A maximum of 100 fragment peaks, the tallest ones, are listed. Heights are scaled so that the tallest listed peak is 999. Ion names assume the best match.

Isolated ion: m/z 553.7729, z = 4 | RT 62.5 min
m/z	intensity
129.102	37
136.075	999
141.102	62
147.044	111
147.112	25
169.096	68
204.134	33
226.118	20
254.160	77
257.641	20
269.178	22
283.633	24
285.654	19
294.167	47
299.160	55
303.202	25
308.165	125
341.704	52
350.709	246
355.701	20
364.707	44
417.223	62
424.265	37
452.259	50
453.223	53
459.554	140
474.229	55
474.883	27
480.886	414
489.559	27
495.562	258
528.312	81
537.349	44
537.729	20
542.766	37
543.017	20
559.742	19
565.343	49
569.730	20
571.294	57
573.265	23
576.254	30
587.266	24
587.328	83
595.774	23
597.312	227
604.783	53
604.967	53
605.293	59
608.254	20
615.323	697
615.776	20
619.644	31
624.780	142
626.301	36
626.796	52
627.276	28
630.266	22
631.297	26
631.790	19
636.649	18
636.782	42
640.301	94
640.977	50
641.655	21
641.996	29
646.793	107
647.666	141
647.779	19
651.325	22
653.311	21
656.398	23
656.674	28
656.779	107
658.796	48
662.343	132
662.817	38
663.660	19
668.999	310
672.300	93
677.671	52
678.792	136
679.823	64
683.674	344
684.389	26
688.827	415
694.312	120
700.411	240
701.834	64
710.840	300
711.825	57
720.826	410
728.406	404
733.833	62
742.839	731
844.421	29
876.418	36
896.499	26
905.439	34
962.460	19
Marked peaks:
136.075,immonium Y
742.839,y13 2+
615.323,b5
728.406,b6
683.674,y18 3+
710.840,y13-CH4SO 2+
700.411,a6
597.312,b5-H2O
308.165,b5 2+
694.312,y12 2+
587.328,a5
528.312,y5
254.160,internal PR
169.096,internal PA
733.833,y13-H2O 2+
141.102,internal PA-CO
417.223,b3
299.160,b5-H2O 2+
453.223,y8 2+
626.796,y11-CH4SO 2+
452.259,internal PRPT
565.343,internal PRPTL
658.796,y11 2+
364.707,b6 2+
129.102,y1-H2O
905.439,y8
204.134,y2
896.499,b8
147.112,y1
303.202,y3
651.325,y17 3+
226.118,internal PQ
355.701,b6-H2O 2+
257.641,b4 2+
Putative IDs:
1) YPRPTLPAYM[Oxidation]TPIEPQVGK + a calcium ion in place of two protons (+37.947 Da) (site open) (90%)
Protein match: Ammonia-monooxygenase subunit A (amoA, F4N9Y5)
Position in protein: 156-174
Taxon: Nitrososphaera viennensis
Neutral mass: 2211.062 Da

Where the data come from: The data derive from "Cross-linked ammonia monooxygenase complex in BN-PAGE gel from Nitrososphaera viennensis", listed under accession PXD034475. In terms of species, the sample is from Nitrososphaera viennensis EN76. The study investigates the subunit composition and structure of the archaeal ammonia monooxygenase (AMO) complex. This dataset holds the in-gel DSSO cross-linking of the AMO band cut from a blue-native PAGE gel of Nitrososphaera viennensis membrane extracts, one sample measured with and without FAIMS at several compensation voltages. Conditions of this sample: strain: EN76; material: membrane protein complex (ammonia monooxygenase band); treatment: DSSO cross-linking; medium: freshwater medium with ammonium chloride and pyruvate, continuous culture; extract: DDM membrane extract, BN-PAGE band 7. Protease: trypsin. Mass spectrometer Q Exactive HF, fragmentation HCD.